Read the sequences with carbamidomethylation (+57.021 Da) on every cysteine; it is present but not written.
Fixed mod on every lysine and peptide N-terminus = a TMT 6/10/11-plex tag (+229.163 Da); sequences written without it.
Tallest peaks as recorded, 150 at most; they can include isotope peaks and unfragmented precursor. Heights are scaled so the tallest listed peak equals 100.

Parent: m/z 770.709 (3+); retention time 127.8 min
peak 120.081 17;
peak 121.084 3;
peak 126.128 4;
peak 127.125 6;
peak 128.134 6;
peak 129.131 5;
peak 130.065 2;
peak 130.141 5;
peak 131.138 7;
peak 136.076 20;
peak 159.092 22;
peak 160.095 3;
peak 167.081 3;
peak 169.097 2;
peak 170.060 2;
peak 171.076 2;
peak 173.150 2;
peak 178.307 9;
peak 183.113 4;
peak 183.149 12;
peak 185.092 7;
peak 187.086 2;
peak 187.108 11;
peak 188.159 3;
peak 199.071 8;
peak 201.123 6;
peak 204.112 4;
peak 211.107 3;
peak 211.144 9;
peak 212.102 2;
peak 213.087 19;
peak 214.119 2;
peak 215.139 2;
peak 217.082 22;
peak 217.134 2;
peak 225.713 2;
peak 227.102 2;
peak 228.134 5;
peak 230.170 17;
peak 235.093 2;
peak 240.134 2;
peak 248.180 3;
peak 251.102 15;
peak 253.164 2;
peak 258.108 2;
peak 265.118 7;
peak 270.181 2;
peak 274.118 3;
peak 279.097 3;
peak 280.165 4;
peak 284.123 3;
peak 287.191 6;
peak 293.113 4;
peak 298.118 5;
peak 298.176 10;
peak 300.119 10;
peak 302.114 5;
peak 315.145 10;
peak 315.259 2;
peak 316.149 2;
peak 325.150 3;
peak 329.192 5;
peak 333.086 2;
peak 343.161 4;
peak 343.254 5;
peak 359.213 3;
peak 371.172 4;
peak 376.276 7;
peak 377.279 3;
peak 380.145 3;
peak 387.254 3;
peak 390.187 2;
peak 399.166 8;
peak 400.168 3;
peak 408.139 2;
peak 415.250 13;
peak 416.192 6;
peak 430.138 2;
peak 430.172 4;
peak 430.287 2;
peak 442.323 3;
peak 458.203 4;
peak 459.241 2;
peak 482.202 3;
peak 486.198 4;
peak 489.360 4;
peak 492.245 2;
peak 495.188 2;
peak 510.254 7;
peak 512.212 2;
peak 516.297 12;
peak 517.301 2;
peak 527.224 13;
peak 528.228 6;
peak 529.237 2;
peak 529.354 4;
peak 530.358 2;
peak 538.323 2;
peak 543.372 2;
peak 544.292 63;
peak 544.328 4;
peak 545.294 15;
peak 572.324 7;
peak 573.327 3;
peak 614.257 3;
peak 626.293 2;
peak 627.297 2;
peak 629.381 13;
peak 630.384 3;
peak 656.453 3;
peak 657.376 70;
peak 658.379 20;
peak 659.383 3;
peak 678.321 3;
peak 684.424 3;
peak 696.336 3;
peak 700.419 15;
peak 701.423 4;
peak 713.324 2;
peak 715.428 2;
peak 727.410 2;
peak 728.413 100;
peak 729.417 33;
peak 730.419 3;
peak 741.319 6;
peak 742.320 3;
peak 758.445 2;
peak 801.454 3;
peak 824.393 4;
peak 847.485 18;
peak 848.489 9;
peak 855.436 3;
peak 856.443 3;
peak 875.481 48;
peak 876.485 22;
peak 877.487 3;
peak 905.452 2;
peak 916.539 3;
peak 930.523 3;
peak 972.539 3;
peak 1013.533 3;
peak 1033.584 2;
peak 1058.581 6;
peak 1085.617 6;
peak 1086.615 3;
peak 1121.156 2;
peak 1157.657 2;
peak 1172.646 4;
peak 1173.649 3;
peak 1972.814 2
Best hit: GQELAFPLSPDWQVDYES (99%)
Mods: only the fixed ones
Molecular formula: C103[13C]4H153N22[15N]O34
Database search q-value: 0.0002
Protein match: Elongation factor 1-gamma (Eef1g, Q9D8N0)
Precursor neutral mass: 2309.105 Da
Peptide ends: one end was not made by the enzyme
Residues the ladder does not order: P10-Y16, E17-S18
What each peak is: 728.413: b5; 657.376: b4; 544.292: b3; 875.481: b6; 729.417: b5 isotope; 159.092: W immonium; 876.485: b6 isotope; 217.082: y2-H2O; 658.379: b4 isotope; 136.076: Y immonium; 213.087: int PD; 847.485: a6; 120.081: F immonium; 230.170: tag ion; 251.102: int DY-CO; 545.294: b3 isotope; 700.419: a5; 527.224: int PDWQ; 415.250: b2; 629.381: a4; 183.149: int PL-CO; 516.297: a3; 298.176: int PLS; 315.145: int WQ; 300.119: int SPD; 211.144: int PL; 848.489: a6 isotope; 399.166: int PDW; 131.138: reporter ion; 265.118: int YE-CO; 185.092: int SP; 510.254: int PLSPD; 127.125: reporter ion; 741.319: int PDWQVD; 201.123: int LS; 528.228: int PDWQ isotope; 128.134: reporter ion; 287.191: b1; 1085.617: b8; 130.141: reporter ion; 129.131: reporter ion; 302.114: int DW; 228.134: int QV; 701.423: a5 isotope; 1172.646: b9; 293.113: int YE; 280.165: int PLS-H2O; 183.113: int LS-H2O; 343.161: int QVD; 486.198: int SPDW; 126.128: reporter ion; 430.172: int DWQ; 1086.615: b8 isotope; 730.419: b5 2nd isotope; 121.084: F immonium isotope; 972.539: b7; 167.081: int SP-H2O; 1173.649: b9 isotope; 279.097: int DY; 274.118: int DW-CO; 380.145: y3-H2O; 160.095: W immonium isotope; 696.336: int PLSPDW; 387.254: a2; 630.384: a4 isotope; 877.487: b6 2nd isotope; 659.383: b4 2nd isotope; 742.320: int PDWQVD isotope; 400.168: int PDW isotope; 408.139: int DYE; 626.293: int PDWQV; 517.301: a3 isotope; 258.108: int QE; 235.093: y2; 529.237: int DWQV; 316.149: int WQ isotope

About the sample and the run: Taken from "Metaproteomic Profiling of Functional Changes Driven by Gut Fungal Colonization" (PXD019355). Organism of origin: Mus musculus. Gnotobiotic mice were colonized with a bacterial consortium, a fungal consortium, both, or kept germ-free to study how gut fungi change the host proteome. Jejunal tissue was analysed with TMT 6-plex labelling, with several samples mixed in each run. Proteolytic enzyme: trypsin. How were the spectra acquired? On Orbitrap Fusion Lumos, using HCD.